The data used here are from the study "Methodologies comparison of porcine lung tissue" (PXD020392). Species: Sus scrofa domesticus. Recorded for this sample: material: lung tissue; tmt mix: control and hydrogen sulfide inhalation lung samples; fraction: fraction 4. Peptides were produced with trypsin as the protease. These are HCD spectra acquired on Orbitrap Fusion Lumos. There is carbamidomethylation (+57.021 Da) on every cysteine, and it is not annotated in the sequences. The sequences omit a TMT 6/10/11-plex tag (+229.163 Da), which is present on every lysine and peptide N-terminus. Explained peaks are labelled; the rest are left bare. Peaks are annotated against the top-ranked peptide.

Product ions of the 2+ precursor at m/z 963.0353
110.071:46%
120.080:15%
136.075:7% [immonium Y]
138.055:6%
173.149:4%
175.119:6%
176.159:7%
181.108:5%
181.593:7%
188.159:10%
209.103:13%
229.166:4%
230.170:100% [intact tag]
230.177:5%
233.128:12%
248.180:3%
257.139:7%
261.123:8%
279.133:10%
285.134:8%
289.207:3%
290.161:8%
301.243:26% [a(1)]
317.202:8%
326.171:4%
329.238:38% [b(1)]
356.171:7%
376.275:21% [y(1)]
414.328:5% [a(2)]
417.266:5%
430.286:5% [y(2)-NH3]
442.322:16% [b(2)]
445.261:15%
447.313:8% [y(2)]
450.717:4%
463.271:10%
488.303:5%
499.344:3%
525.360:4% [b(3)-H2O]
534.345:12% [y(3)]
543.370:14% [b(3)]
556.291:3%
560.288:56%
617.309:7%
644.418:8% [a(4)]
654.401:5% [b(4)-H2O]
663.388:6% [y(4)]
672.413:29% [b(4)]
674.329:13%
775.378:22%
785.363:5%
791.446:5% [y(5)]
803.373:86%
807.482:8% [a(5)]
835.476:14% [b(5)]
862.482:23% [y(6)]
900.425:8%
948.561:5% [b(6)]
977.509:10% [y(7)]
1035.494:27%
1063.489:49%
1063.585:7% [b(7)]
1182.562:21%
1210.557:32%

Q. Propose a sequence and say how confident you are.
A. VITEYLN(deam)AQESAK [almost certain]

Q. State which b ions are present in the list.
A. b1, b2, b3, b4, b5, b6 and b7.